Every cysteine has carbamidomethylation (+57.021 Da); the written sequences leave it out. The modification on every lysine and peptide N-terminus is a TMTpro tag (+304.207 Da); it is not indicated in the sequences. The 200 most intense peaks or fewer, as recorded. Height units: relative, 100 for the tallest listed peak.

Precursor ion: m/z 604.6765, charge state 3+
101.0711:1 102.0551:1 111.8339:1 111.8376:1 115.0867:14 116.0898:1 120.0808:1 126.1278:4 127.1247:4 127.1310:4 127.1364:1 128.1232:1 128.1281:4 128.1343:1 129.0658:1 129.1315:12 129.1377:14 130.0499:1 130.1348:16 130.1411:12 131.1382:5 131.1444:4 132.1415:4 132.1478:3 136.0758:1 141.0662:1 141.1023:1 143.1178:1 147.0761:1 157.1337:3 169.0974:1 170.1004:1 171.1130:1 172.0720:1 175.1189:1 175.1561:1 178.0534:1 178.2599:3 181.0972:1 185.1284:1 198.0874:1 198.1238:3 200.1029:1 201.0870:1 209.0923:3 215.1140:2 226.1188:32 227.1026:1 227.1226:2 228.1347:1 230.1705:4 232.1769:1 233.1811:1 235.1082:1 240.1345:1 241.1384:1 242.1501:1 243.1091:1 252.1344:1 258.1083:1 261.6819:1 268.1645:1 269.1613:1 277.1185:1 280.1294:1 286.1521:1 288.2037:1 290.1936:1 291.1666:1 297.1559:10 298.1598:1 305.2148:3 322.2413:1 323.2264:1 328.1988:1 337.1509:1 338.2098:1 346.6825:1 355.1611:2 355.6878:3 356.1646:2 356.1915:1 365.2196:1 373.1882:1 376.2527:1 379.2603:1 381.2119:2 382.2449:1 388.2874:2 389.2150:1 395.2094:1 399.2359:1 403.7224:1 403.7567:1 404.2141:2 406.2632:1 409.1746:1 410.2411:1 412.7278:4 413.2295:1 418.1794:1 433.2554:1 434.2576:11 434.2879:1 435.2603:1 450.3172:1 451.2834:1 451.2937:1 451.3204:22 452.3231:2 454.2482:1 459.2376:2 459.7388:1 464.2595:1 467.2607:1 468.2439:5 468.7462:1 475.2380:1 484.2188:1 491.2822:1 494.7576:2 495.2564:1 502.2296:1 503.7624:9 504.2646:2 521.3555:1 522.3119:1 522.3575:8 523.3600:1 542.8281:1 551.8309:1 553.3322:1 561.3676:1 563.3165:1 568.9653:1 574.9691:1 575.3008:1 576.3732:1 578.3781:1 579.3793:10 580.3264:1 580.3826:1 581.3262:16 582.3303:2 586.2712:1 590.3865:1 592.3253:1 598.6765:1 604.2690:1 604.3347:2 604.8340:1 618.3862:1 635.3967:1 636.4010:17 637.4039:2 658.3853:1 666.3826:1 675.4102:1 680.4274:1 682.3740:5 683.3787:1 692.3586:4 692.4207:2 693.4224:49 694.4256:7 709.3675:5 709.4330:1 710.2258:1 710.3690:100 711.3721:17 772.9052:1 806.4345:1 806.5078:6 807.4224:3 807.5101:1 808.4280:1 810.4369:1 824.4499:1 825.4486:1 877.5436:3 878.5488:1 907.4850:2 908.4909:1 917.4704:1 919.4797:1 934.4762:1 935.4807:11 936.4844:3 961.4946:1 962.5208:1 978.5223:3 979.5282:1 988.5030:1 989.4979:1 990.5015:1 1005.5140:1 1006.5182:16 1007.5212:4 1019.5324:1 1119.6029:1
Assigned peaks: 101.0711 (imm Q), 102.0551 (imm E), 120.0808 (imm F), 126.1278 (reporter), 127.1247 (reporter), 127.1310 (reporter), 127.1364 (reporter), 128.1232 (reporter), 128.1281 (reporter), 128.1343 (reporter), 129.0658 (internal GA), 129.1315 (reporter), 129.1377 (reporter), 130.1348 (reporter), 130.1411 (reporter), 131.1382 (reporter), 131.1444 (reporter), 132.1415 (reporter), 132.1478 (reporter), 143.1178 (internal IG-CO), 157.1337 (internal AI-CO), 171.1130 (internal IG), 172.0720 (internal GGG), 185.1284 (internal AI), 198.1238 (internal PQ-CO), 200.1029 (internal QA), 209.0923 (internal EP-H2O), 226.1188 (internal PQ), 227.1026 (internal EP), 227.1226 (internal PQ isotope), 228.1347 (internal IGG), 242.1501 (internal AIG), 243.1091 (internal GGGA), 261.6819 (y2++), 277.1185 (internal FE), 290.1936 (y3++), 297.1559 (internal PQA), 298.1598 (internal PQA isotope), 305.2148 (cleaved tag), 337.1509 (internal EPQ-H2O), 355.1611 (internal EPQ), 403.7567 (y6++), 406.2632 (a1), 410.2411 (internal PQAI), 434.2576 (b1), 435.2603 (b1 isotope), 451.3204 (y1), 452.3231 (y1 isotope), 467.2607 (internal PQAIG), 502.2296 (internal FEPQ), 522.3575 (y2), 523.3600 (y2 isotope), 551.8309 (y9++), 553.3322 (a2), 561.3676 (y3-H2O), 563.3165 (b2-H2O), 579.3793 (y3), 580.3826 (y3 isotope), 581.3262 (b2), 582.3303 (b2 isotope), 598.6765 (prec-H2O+++), 618.3862 (y4-H2O), 636.4010 (y4), 637.4039 (y4 isotope), 682.3740 (a3), 683.3787 (a3 isotope), 692.3586 (b3-H2O), 693.4224 (y5), 694.4256 (y5 isotope), 710.3690 (b3), 711.3721 (b3 isotope), 806.5078 (y6), 807.4224 (b4), 807.5101 (y6 isotope), 808.4280 (b4 isotope), 877.5436 (y7), 878.5488 (y7 isotope), 907.4850 (a5), 908.4909 (a5 isotope), 917.4704 (b5-H2O), 935.4807 (b5), 936.4844 (b5 isotope), 978.5223 (a6), 979.5282 (a6 isotope), 988.5030 (b6-H2O), 989.4979 (b6-H2O isotope), 990.5015 (b6-H2O 2nd isotope), 1006.5182 (b6), 1007.5212 (b6 isotope), 1119.6029 (b7)
Top hit: EFEPQAIGGGAK (confidence 99%)
Modifications: only the fixed ones
Formula: C69[13C]14H132N16[15N]4O24
Calculated mass: 1811.0074 Da
Backbone bonds with an ion: 11 of 11
Protein: Sec1 family domain-containing protein 2 (Scfd2, Q8BTY8)
Protein positions: 58-69
Order not shown by the fragments: none

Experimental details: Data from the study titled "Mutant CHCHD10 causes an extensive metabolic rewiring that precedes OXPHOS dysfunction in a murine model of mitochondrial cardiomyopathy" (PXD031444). Source species: Mus musculus. Sample conditions: material: heart. Protease: trypsin. Run on Orbitrap Fusion Lumos, fragmented with HCD.